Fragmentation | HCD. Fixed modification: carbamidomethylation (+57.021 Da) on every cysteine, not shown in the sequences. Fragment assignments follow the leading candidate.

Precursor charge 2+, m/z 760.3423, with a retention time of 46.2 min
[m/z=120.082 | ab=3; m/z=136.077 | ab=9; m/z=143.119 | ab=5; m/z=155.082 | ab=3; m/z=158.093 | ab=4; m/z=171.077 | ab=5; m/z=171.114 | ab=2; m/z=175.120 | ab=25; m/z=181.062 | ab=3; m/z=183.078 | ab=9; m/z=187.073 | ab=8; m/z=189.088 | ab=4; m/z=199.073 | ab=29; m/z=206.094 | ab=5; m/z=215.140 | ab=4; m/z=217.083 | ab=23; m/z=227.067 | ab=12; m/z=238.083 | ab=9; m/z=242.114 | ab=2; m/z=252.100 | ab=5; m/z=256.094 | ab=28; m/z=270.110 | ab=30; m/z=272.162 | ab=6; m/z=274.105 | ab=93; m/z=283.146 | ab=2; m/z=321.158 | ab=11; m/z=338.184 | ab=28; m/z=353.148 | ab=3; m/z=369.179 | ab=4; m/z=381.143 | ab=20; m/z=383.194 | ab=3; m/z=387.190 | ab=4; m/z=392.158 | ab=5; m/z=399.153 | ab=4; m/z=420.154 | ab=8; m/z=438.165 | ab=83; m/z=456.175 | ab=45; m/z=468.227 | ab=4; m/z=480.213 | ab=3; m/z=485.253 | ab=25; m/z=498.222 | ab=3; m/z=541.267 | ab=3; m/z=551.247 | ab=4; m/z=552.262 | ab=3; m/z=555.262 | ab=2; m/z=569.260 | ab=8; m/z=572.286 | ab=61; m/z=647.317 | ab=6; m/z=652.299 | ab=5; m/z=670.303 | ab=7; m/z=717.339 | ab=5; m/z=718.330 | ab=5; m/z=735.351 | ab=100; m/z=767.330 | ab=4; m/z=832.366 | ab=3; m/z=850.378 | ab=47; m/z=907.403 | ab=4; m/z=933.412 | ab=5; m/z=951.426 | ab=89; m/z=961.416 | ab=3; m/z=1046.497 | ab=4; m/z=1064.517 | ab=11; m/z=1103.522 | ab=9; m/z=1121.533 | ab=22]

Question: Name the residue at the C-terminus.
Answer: Arginine, R.

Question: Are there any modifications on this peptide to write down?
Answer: Yes: cyclisation to pyroglutamate on the N-terminus.

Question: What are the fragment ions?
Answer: {"175.120": "y1 +R", "338.184": "y2 +Y", "485.253": "y3 +F", "572.286": "y4 +S", "735.351": "y5 +Y", "850.378": "y6 +D", "951.426": "y7 +T", "1064.517": "y8 +L", "1121.533": "y9 +G", "183.078": "b2 +[Gln->pyro-Glu]-QA", "270.110": "b3 +S", "399.153": "b4 +E", "456.175": "b5 +G", "569.260": "b6 +L", "670.303": "b7 +T", "158.093": "y1-17", "321.158": "y2-17", "468.227": "y3-17", "555.262": "y4-17", "717.339": "y5-18", "718.330": "y5-17", "832.366": "y6-18", "933.412": "y7-18", "1046.497": "y8-18", "1103.522": "y9-18", "552.262": "y9-18(2+)", "252.100": "b3-18", "381.143": "b4-18", "438.165": "b5-18", "551.247": "b6-18", "652.299": "b7-18", "767.330": "b8-18", "155.082": "a2", "242.114": "a3", "541.267": "a6", "143.119": "GL-28 internal", "171.114": "GL internal", "187.073": "EG internal", "189.088": "SE-28 internal", "199.073": "SE-18 internal", "215.140": "LT internal", "217.083": "SE internal", "256.094": "SEG-18 internal", "272.162": "GLT internal", "274.105": "SEG internal", "387.190": "SEGL internal", "120.082": "imm. F", "136.077": "imm. Y"}

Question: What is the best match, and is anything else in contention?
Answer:
  [Gln->pyro-Glu]-QASEGLTDYSFYR [99%]

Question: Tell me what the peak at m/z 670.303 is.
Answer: The peak at m/z 670.303 is b7: the first 7 residues (QASEGLT), charge 1+.